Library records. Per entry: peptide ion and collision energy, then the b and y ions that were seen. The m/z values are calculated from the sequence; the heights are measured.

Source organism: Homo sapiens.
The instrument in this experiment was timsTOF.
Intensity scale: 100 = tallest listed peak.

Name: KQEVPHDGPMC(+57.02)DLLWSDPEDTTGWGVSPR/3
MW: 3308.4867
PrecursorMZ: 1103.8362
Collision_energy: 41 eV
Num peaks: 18
485.272 34 b4+
515.294 75 y5+
651.310 57 y12++
697.795 46 b12++
701.373 48 y6+
708.823 58 y13++
754.337 81 b13++
810.879 38 b14++
834.410 17 b7+
859.442 7 y8+
903.919 48 b15++
947.435 38 b16++
1004.948 45 b17++
1075.517 100 y10+
1117.996 57 b19++
1204.559 56 y11+
1301.612 37 y12+
1620.751 6 b14+

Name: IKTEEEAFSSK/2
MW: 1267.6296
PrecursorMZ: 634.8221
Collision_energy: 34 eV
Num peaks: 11
234.145 100 y2+
321.177 90 y3+
343.234 67 b3+
468.245 60 y4+
539.282 70 y5+
668.325 27 y6+
797.368 63 y7+
926.410 19 y8+
1027.458 79 y9+
1035.499 15 b9+
1155.553 43 y10+

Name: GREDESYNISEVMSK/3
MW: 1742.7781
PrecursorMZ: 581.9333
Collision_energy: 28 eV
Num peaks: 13
365.185 42 y3+
458.199 49 b4+
464.254 27 y4+
532.736 12 b9++
587.242 56 b5+
593.296 71 y5+
674.274 28 b6+
680.328 100 y6+
690.307 75 b12++
793.412 36 y7+
837.337 27 b7+
907.455 19 y8+
951.380 32 b8+

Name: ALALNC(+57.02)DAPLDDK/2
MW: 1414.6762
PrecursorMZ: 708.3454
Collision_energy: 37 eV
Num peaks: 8
369.250 95 b4+
483.293 100 b5+
658.341 86 y6+
773.368 61 y7+
829.387 36 b8+
933.398 69 y8+
1047.441 64 y9+
1231.562 50 y11+

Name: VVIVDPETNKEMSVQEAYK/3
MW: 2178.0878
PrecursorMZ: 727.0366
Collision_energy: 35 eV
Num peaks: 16
310.176 95 y2+
411.297 77 b4+
510.256 34 y4+
638.314 52 y5+
714.345 100 y12++
737.383 46 y6+
752.419 40 b7+
824.415 61 y7+
827.393 89 y14++
884.907 85 y15++
934.441 63 y16++
935.467 54 b17++
990.983 86 y17++
1084.498 34 y9+
1212.593 35 y10+
1326.636 39 y11+

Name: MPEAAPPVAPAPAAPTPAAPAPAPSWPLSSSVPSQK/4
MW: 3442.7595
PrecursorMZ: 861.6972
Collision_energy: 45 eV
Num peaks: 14
459.256 97 y4+
500.217 24 b5+
597.270 8 b6+
608.322 55 y11++
700.364 69 y13++
732.389 26 y7+
793.391 100 b8+
819.421 21 y8+
819.928 55 y16++
864.428 44 b9+
932.505 43 y9+
1029.557 38 y10+
1032.518 52 b11+
1215.637 26 y11+

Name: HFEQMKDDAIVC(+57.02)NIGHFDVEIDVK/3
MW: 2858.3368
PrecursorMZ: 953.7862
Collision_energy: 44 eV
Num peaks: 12
285.135 61 b2+
542.236 63 b4+
551.282 63 y9++
657.811 96 b11++
702.403 100 y6+
817.430 62 y7+
851.390 20 b14++
964.499 42 y8+
1031.425 20 b8+
1158.579 23 y10+
1223.591 27 y21++
1307.589 83 b22++

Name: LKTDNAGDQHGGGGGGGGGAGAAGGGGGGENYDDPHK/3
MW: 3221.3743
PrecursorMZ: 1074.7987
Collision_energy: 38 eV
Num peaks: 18
381.224 100 y3+
458.261 64 b4+
572.304 48 b5+
779.829 59 y17++
815.389 30 b8+
832.872 45 b20++
896.901 48 b22++
932.420 51 b23++
943.448 23 b9+
986.412 9 y24++
1074.449 48 y9+
1074.974 73 b28++
1080.507 28 b10+
1168.006 41 b30++
1251.571 30 b13+
1302.535 10 y13+
1421.586 44 b34++
1558.652 29 y17+

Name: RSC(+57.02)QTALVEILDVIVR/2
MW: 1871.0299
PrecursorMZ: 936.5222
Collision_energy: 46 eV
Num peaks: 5
704.314 57 b6+
827.535 100 y7+
916.467 45 b8+
1045.510 41 b9+
1386.705 41 b12+